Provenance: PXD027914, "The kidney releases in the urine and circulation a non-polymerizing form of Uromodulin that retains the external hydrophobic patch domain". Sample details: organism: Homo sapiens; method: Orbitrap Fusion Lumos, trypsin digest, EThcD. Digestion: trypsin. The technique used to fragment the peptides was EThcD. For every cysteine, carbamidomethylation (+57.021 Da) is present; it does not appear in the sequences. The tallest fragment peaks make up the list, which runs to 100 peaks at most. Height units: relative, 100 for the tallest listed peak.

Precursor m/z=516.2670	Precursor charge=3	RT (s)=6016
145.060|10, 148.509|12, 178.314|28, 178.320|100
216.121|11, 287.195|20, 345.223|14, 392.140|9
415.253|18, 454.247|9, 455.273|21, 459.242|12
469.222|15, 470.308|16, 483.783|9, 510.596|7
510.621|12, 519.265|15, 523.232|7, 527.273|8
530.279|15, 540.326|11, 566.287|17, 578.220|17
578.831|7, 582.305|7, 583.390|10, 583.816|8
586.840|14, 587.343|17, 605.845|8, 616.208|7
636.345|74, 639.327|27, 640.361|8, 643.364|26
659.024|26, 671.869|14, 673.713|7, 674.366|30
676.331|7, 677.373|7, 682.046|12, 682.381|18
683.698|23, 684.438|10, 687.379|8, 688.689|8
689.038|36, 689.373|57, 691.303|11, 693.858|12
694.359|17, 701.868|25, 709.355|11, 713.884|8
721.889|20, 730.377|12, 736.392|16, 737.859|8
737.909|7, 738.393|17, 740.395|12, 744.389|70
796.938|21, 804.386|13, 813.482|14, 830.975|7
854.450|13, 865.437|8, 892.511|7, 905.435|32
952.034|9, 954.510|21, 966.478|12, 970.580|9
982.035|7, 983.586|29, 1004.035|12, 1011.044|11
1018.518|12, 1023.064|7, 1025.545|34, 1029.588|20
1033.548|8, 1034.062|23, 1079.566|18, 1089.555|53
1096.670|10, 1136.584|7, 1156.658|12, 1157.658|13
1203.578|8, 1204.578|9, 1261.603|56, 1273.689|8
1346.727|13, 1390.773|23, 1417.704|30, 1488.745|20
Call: SGDDWLLTLADGRK
Confidence: 0.99
Calculated monoisotopic mass: 1545.7787 Da; Precursor error: +0.3 ppm; Explained intensity: 33%; Backbone bonds with an ion: 13 of 13; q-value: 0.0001; Measured neutral mass: 1545.779 Da; Order taken from the database: none
Assigned peaks:
145.06  b2
287.20  z2
345.22  z3+H
392.14  c4
459.24  z4
530.28  z5
578.22  c5
578.83  z10^2
586.84  y10^2
587.34  y10^2 M+1
636.35  z11^2
643.36  z6
691.30  c6
693.86  z12^2
694.36  z12^2 M+1
701.87  y12^2
709.36  c13^2
730.38  y13^2
804.39  c7
905.44  c8
970.58  z9
1018.52  c9
1089.56  c10
1156.66  z10
1157.66  z10+H
1203.58  c11-H
1204.58  c11
1261.60  c12
1417.70  c13